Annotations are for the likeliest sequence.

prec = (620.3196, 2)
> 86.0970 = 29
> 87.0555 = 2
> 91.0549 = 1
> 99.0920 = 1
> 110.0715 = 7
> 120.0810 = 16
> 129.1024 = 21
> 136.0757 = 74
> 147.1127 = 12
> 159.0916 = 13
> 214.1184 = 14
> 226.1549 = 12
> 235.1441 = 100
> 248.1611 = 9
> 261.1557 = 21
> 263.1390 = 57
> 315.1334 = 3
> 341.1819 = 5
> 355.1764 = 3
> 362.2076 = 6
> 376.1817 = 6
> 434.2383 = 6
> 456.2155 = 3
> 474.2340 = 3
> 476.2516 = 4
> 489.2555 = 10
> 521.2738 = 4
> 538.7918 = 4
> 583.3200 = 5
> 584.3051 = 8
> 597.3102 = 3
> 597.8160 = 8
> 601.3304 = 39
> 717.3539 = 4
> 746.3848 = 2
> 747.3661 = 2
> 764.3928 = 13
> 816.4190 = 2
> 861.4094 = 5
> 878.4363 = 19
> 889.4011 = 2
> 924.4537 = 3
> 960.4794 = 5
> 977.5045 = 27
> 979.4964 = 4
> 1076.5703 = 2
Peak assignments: {"87.0555": "imm N", "129.1024": "y1-H2O", "136.0757": "imm Y", "147.1127": "y1", "214.1184": "int(VN)", "226.1549": "int(PK)", "235.1441": "a2", "261.1557": "y2", "263.1390": "b2", "341.1819": "int(PKD)", "362.2076": "b3", "376.1817": "y3", "474.2340": "int(VNYP)", "476.2516": "b4", "489.2555": "y8++", "538.7918": "y9++", "583.3200": "y5-H2O", "584.3051": "y5-NH3", "601.3304": "y5", "746.3848": "y6-H2O", "747.3661": "y6-NH3", "764.3928": "y6", "861.4094": "y7-NH3", "878.4363": "y7", "960.4794": "y8-NH3", "977.5045": "y8", "979.4964": "b8", "1076.5703": "y9"}
Top candidate: YVVNYPKDNK [99%]
Mods: none
Elemental formula: C57H86N14O17
Theoretical neutral mass: 1238.6295 Da
Precursor mass error: -3.9 ppm
Matched intensity: 80%
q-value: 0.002
Source protein: TAR DNA-binding protein 43 (Tardbp, Q921F2)
Taxon: Mus musculus
Order taken from the database: P6-K7

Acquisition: The biological source of the sample is Mus musculus. Conditions of this sample: material: nuclear extract; extract: GFP-trap immunoprecipitate. Proteolysis: trypsin. These are HCD spectra acquired on Q Exactive HF-X.